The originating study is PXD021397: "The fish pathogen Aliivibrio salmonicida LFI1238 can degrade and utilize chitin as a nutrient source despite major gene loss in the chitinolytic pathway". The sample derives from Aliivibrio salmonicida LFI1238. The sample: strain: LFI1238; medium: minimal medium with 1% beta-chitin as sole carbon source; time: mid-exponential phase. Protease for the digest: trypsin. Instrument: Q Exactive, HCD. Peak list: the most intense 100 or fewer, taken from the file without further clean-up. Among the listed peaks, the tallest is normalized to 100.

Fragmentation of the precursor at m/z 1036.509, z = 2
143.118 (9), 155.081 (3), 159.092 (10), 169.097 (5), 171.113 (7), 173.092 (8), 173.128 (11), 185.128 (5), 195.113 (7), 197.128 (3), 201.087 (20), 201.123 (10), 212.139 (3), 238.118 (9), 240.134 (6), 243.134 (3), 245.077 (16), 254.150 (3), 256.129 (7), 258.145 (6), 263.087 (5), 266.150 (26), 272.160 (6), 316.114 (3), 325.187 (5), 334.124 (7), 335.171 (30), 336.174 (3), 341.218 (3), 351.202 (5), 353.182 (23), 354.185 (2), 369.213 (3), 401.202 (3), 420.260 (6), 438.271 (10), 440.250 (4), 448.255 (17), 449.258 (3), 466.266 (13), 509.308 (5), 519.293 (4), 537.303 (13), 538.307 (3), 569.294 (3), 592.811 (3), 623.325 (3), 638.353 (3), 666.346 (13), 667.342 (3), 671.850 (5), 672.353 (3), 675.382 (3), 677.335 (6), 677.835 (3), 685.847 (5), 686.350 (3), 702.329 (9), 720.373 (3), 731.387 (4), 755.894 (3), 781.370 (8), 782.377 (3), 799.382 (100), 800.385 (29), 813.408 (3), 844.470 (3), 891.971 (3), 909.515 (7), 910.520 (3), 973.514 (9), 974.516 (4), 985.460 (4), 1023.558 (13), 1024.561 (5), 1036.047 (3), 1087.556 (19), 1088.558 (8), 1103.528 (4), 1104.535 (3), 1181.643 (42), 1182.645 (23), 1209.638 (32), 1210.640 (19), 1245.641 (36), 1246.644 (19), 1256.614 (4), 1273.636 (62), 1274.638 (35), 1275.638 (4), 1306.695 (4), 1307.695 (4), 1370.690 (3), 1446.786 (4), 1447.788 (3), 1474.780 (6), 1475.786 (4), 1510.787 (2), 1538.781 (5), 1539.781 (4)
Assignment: GLSLGM[+15.9949]RLENWPPASIAED
Match probability: 0.99
Lower-ranked matches: none in contention
Modifications: oxidation on M6; Formula: C90H142N24O30S; Theoretical neutral mass: 2071.0044 Da; Explained intensity: 70%; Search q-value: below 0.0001; Taxon: Aliivibrio salmonicida; Neutral mass: 2071.003 Da; Order not shown by the fragments: G1-L2, L4-R7, P13-A14, E18-D19
What each peak is:
- 799.382: y(8)
- 1273.636: b(11)
- 1245.641: a(11)
- 1274.638: b(11) 13C
- 1209.638: b(11)-64
- 800.385: y(8) 13C
- 266.150: int. PPA
- 353.182: int. PPAS
- 1210.640: b(11)-64 13C
- 1246.644: a(11) 13C
- 1087.556: b(10)
- 245.077: y(2)-18
- 537.303: int. PPASIA
- 466.266: int. PPASI
- 1023.558: b(10)-64
- 159.092: imm W
- 702.329: y(7)
- 143.118: a(2)
- 973.514: b(9)
- 238.118: int. PAS-18
- 781.370: y(8)-18
- 1088.558: b(10) 13C
- 171.113: b(2)
- 909.515: b(9)-64
- 334.124: y(3)
- 256.129: int. PAS
- 258.145: b(3)
- 240.134: b(3)-18
- 272.160: int. ASI
- 677.335: b(12)-17^2
- 1474.780: b(14)-64
- 1024.561: b(10)-64 13C
- 263.087: y(2)
- 685.847: b(12)^2
- 1538.781: b(14)
- 1306.695: b(12)-64
- 974.516: b(9) 13C
- 440.250: int. PASIA
- 1256.614: b(11)-17
- 731.387: b(7)
- 1539.781: b(14) 13C
- 1307.695: b(12)-64 13C
- 985.460: y(9)
- 1475.786: b(14)-64 13C
- 1275.638: b(11) 13C2
- 686.350: b(12)^2 13C
- 844.470: b(8)
- 369.213: int. PASI
- 401.202: int. SIAE
- 813.408: b(15)^2
- 1370.690: b(12)
- 316.114: y(3)-18
- 677.835: b(12)-17^2 13C
- 254.150: int. ASI-18
- 782.377: y(8)-18 13C
- 569.294: int. PASIAE
- 910.520: b(9)-64 13C
- 538.307: int. PPASIA 13C
- 1510.787: a(14)
- 354.185: int. PPAS 13C